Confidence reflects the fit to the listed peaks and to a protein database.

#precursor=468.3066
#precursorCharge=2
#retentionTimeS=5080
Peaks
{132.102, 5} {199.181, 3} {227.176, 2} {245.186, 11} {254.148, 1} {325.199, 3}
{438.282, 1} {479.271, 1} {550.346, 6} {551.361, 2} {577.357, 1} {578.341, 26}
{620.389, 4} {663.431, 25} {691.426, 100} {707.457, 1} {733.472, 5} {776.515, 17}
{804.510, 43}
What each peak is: y(1) at 132.102, y(2) at 245.186, b(3) at 325.199, b(5) at 479.271, b(6) at 578.341, b(7) at 691.426, b(8) at 804.510, y(2)-H2O at 227.176, a(6) at 550.346, a(7) at 663.431, a(8) at 776.515, int(PGV) at 254.148, int(PRPGVL) at 620.389
Possible identities:
1) APRPGVLLL [0.95]
Elemental formula: C44H78N12O10 | Calculated mass: 934.5964 Da | Precursor error: +2.4 ppm | Matched intensity: 95% | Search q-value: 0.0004 | Observed mass: 934.599 Da | Residues the ladder does not order: A1-R3, P4-G5

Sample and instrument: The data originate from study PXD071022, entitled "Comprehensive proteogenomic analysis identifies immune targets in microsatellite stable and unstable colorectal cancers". The sample was sourced from Homo sapiens. Sample details: material: primary tumor tissue (colon); clinical group: colorectal adenocarcinoma; extract: HLA class I peptides (W6/32 immunoprecipitation). Data were acquired on peptides that had not been treated with a protease. Recorded on Orbitrap Ascend.